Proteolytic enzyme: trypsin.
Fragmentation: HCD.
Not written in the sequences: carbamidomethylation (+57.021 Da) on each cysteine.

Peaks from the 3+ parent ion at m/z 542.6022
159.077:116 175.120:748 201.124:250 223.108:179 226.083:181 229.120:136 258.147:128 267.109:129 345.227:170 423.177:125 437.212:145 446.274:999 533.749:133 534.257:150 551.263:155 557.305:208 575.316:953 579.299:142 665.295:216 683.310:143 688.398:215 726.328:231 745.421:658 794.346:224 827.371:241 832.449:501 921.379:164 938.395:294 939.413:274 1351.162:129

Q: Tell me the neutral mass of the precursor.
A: Evaluating 3 × (m/z − 1.00728) gives 1624.785 Da.

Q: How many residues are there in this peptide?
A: 15 residues in total.

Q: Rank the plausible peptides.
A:
1. GLHENNESGLETAVR (confidence 99%)

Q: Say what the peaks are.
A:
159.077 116 unassigned
175.120 748 y1
201.124 250 unassigned
223.108 179 unassigned
226.083 181 unassigned
229.120 136 unassigned
258.147 128 internal SGL
267.109 129 internal HE
345.227 170 y3
423.177 125 unassigned
437.212 145 b4
446.274 999 y4
533.749 133 unassigned
534.257 150 unassigned
551.263 155 b5
557.305 208 y5-H2O
575.316 953 y5
579.299 142 unassigned
665.295 216 b6
683.310 143 unassigned
688.398 215 y6
726.328 231 b14++
745.421 658 y7
794.346 224 b7
827.371 241 unassigned
832.449 501 y8
921.379 164 b9-NH3
938.395 294 b9
939.413 274 unassigned
1351.162 129 unassigned

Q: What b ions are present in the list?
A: b4, b5, b6, b7, b9 and b14.

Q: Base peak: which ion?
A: The ion y4 accounts for m/z 446.274: the last 4 residues (TAVR), charge 1+.

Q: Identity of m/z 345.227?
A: The ion observed at m/z 345.227 is y3. It represents the last 3 residues (AVR), charge 1+.

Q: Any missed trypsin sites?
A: No.